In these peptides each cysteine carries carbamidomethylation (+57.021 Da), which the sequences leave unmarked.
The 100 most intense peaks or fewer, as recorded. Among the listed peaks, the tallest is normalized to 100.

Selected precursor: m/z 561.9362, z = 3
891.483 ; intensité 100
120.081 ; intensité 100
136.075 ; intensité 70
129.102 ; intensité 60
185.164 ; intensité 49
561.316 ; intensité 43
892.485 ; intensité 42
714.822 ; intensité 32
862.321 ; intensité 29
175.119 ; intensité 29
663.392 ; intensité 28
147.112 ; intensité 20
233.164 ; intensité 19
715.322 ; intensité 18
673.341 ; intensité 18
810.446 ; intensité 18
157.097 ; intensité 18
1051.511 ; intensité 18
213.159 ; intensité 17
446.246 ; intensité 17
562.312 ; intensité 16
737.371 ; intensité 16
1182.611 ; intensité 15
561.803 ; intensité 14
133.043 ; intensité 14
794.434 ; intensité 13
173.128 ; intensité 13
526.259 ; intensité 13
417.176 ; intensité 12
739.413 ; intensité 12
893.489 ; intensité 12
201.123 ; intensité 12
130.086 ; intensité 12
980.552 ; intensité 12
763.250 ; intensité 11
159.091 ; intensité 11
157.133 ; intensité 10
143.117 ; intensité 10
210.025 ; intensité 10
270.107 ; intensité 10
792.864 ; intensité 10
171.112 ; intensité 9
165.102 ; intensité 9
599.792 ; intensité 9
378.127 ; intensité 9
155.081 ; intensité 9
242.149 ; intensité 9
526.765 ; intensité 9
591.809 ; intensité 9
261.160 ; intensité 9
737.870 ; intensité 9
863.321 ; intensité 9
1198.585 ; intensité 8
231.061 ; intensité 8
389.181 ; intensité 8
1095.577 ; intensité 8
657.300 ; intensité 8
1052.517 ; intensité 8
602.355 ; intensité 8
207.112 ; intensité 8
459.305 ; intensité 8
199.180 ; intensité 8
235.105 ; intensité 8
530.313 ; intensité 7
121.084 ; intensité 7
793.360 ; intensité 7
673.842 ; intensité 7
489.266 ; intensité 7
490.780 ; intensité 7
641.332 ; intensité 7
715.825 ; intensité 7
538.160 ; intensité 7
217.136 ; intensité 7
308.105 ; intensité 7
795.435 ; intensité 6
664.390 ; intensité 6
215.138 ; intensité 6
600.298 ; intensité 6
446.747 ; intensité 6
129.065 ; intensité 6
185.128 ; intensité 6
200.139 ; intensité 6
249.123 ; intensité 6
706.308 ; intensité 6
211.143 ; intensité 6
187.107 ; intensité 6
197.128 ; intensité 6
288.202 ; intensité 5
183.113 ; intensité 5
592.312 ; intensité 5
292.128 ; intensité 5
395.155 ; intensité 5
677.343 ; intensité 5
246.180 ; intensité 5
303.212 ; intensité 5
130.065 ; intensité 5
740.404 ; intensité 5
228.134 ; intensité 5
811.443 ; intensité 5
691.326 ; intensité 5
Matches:
1. VGVN(deam)DFCPMGFGVKR (confidence 0.99)
Modifications: deamidation on N4
Monoisotopic mass: 1682.7909 Da
Mass error: -2.4 ppm
Explained intensity: 46%
Cleavages seen: 12 of 14
Precursor neutral mass: 1682.787 Da
Peak identities: y8 891.483 | imm F 120.081 | a2 129.102 | y8 isotope 892.485 | y12++ 714.822 | y1 175.119 | y6 663.392 | y12++ isotope 715.322 | b2 157.097 | y9 1051.511 | y8++ 446.246 | imm C(cam) 133.043 | y7 794.434 | y9++ 526.259 | y8 2nd isotope 893.489 | y14++ 792.864 | y10++ 599.792 | int(N(deam)DF) 378.127 | y9++ isotope 526.765 | y10 1198.585 | y11++ 657.300 | y9 isotope 1052.517 | y4 459.305 | imm F isotope 121.084 | y14++ isotope 793.360 | y12++ 2nd isotope 715.825 | int(N(deam)DFC) 538.160 | y7 isotope 795.435 | y6 isotope 664.390 | y10++ isotope 600.298 | y8++ isotope 446.747 | y12-NH3++ 706.308 | y2 303.212

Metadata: The sample analysed here came from Homo sapiens. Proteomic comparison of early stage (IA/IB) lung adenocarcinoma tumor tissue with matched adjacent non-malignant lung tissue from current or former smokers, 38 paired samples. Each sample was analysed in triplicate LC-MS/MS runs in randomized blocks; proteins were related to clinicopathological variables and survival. Sample conditions: material: lung tissue; clinical group: lung adenocarcinoma tumor; method: nanoLC-MS/MS, Q Exactive Plus, data-dependent, label-free. Protease for the digest: trypsin. Peptide fragmentation: HCD.